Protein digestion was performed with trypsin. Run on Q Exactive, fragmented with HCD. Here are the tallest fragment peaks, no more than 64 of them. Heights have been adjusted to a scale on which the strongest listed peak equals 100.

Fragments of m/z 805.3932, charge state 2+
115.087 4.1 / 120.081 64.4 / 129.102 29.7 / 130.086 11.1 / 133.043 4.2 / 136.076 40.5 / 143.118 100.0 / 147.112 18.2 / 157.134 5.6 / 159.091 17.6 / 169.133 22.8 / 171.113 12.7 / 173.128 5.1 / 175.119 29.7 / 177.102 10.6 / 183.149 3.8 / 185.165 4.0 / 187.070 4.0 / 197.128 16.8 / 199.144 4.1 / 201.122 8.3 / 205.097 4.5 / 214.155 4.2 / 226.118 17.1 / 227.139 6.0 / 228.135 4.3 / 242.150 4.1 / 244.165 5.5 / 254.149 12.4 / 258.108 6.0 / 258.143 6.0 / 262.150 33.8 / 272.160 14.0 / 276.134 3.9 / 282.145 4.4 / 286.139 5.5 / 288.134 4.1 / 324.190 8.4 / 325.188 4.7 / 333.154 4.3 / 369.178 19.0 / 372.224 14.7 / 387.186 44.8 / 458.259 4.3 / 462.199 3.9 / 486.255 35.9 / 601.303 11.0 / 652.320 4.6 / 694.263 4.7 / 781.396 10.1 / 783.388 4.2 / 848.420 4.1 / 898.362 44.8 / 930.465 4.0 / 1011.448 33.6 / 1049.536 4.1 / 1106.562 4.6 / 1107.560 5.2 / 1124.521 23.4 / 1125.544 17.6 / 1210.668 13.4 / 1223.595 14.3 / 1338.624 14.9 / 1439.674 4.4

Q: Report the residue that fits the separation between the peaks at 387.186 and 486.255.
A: For a gap of 99.069, the match is valine (V), with residue mass 99.068.

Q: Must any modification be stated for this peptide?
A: Yes, it carries carbamidomethylation on the N-terminus, carbamidomethylation on C11 and carbamidomethylation on C12.

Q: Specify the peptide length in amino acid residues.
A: It contains 13 residues.

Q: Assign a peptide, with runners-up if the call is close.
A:
1) (+57.02)-ITDVIIGFQAC(+57.02)C(+57.02)R: 0.90

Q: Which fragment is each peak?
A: {"175.119": "y(1)", "694.263": "y(5)", "898.362": "y(7)", "1011.448": "y(8)", "1124.521": "y(9)", "1223.595": "y(10)", "1338.624": "y(11)", "1439.674": "y(12)", "171.113": "b(1)", "272.160": "b(2)", "387.186": "b(3)", "486.255": "b(4)", "254.149": "b(2)-H2O", "369.178": "b(3)-H2O", "143.118": "a(1)", "244.165": "a(2)", "458.259": "a(4)", "177.102": "internal GF-CO", "205.097": "internal GF", "276.134": "internal FQ", "333.154": "internal GFQ", "120.081": "F immonium", "133.043": "C(cam) immonium"}